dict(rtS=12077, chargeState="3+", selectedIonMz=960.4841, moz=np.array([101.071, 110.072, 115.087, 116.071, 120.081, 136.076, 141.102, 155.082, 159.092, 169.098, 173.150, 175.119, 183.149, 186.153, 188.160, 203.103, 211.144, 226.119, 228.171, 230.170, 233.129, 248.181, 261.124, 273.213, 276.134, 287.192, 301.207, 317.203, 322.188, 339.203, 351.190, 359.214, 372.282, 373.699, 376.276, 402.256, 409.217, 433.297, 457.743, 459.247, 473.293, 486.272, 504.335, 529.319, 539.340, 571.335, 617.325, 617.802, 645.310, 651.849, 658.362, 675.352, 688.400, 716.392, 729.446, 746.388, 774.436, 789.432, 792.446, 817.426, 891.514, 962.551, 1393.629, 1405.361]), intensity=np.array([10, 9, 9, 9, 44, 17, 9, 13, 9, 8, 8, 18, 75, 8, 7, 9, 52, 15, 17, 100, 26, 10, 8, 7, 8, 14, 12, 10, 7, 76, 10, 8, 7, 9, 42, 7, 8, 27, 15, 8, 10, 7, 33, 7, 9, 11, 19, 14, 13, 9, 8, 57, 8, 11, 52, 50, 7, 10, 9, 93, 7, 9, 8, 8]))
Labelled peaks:
175.119,y1 +R
322.188,y2 +F
459.247,y3 +H
645.310,y5 +GE
1393.629,y12
301.207,b1 +[+229.1629]-A
402.256,b2 +T
473.293,b3 +A
675.352,b5 +SD
746.388,b6 +A
817.426,b7 +A
273.213,a1
789.432,a7
339.203,int. PLQ
486.272,int. PLQF
101.071,Q immonium
110.072,H immonium
120.081,F immonium
136.076,Y immonium
230.170,intact tag
Candidate peptides:
* [+229.1629]-ATASDAAPLQFLAPYTGC[+57.0215]AVGEHFR (90%)
Elemental formula: C126[13C]4H196N33[15N]O38S
Monoisotopic mass: 2878.4275 Da
Precursor error: +1.0 ppm
Matched intensity: 46%
Bonds covered: 11 of 24
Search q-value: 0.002
Stretches of unproven order: S4-D5, P8-A13, P14-V20, G21-E22

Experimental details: Derived from Emiliania huxleyi. Digestion of the proteins employed trypsin. The instrument was Q Exactive HF, and the fragmentation method was HCD.